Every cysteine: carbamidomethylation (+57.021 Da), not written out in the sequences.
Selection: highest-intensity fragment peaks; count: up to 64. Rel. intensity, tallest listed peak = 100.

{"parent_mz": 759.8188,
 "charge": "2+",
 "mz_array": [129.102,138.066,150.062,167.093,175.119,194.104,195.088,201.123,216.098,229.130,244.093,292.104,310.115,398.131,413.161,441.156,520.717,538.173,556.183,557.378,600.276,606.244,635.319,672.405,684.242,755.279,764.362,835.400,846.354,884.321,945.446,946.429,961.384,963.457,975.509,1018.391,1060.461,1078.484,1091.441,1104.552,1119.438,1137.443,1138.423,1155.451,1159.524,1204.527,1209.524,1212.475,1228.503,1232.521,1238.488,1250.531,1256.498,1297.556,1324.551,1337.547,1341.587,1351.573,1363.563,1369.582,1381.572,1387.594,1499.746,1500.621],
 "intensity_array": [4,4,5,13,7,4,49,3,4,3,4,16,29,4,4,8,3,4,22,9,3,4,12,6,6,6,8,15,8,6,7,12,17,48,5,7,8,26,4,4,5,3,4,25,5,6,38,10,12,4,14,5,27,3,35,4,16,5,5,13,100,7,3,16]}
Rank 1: HGDMDQAERDTIM, probability 99%
PTMs: none | Elemental formula: C59H95N19O24S2 | Error: -0.5 ppm | Bonds covered: 12 of 12 | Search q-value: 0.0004 | Protein: Eukaryotic initiation factor 4A (inf-1, P27639) | Organism: Caenorhabditis elegans | Cleavage: one end was not made by the enzyme | Order not shown by the fragments: none
Marked peaks: 167.09 -> a2 | 195.09 -> b2 | 216.10 -> internal DQ-CO | 244.09 -> internal DQ | 292.10 -> b3-H2O | 310.12 -> b3 | 413.16 -> a4 | 441.16 -> b4 | 520.72 -> b9^2 | 538.17 -> b5-H2O | 556.18 -> b5 | 635.32 -> y5 | 684.24 -> b6 | 755.28 -> b7 | 764.36 -> y6 | 835.40 -> y7 | 884.32 -> b8 | 945.45 -> y8-H2O | 946.43 -> y8-NH3 | 963.46 -> y8 | 1078.48 -> y9 | 1137.44 -> b10-H2O | 1138.42 -> b10-NH3 | 1155.45 -> b10 | 1209.52 -> y10 | 1228.50 -> a11 | 1238.49 -> b11-H2O | 1256.50 -> b11 | 1324.55 -> y11 | 1341.59 -> a12 | 1351.57 -> b12-H2O | 1363.56 -> y12-H2O | 1369.58 -> b12 | 1381.57 -> y12

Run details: The sample was taken from Caenorhabditis elegans. Sample conditions: strain: syp-4::ha(ie29); gfp::cosa-1(meIs8); genotype: HA-tagged SYP-4, GFP-tagged COSA-1; material: meiotic nuclei from germline; time: young adult (48 hours after L1); medium: peptone-enriched nematode growth medium with E. coli OP50; treatment: bait: anti-HA antibody (SYP-4::HA); extract: anti-HA immunoprecipitation, in-gel digestion. Digestion of the proteins employed chymotrypsin.